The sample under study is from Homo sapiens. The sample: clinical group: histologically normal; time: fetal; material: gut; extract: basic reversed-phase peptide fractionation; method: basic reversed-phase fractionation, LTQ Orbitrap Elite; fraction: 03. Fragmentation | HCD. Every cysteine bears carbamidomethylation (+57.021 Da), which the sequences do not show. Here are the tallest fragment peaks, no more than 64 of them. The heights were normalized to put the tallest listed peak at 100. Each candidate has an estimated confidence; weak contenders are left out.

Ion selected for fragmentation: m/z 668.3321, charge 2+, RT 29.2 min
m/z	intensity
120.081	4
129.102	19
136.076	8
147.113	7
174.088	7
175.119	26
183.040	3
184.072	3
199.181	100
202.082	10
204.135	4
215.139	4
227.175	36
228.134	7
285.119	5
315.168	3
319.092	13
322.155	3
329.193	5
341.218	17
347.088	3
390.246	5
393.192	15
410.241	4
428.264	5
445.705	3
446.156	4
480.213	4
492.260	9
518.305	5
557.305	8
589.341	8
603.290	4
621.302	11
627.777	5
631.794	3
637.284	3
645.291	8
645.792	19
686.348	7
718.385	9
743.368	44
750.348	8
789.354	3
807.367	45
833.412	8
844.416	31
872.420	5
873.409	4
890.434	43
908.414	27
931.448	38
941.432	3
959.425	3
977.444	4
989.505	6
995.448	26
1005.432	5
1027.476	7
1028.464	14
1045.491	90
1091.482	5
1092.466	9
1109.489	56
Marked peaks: {"175.119": "y1 +R", "322.155": "y2 +M[+15.9949]", "393.192": "y3 +A", "492.260": "y4 +V", "621.302": "y5 +E", "750.348": "y6 +E", "807.367": "y7 +G", "908.414": "y8 +T", "995.448": "y9 +S", "1109.489": "y10 +N", "227.175": "b2 +LI", "341.218": "b3 +N", "329.193": "y3-64", "428.264": "y4-64", "557.305": "y5-64", "603.290": "y5-18", "686.348": "y6-64", "743.368": "y7-64", "789.354": "y7-18", "844.416": "y8-64", "445.705": "y8-18^2", "931.448": "y9-64", "977.444": "y9-18", "1045.491": "y10-64", "1091.482": "y10-18", "1092.466": "y10-17", "410.241": "b4-18", "199.181": "a2", "174.088": "int. NS-28", "184.072": "int. NS-18", "202.082": "int. NS", "228.134": "int. IN", "315.168": "int. INS"}
Rank 1: LINSTGEEVAM[+15.9949]R, 99%
Chemical formula: C54H94N16O21S
Theoretical neutral mass: 1334.6500 Da
Error: -0.3 ppm
Intensity explained: 74%
Species: Homo sapiens
Precursor neutral mass: 1334.650 Da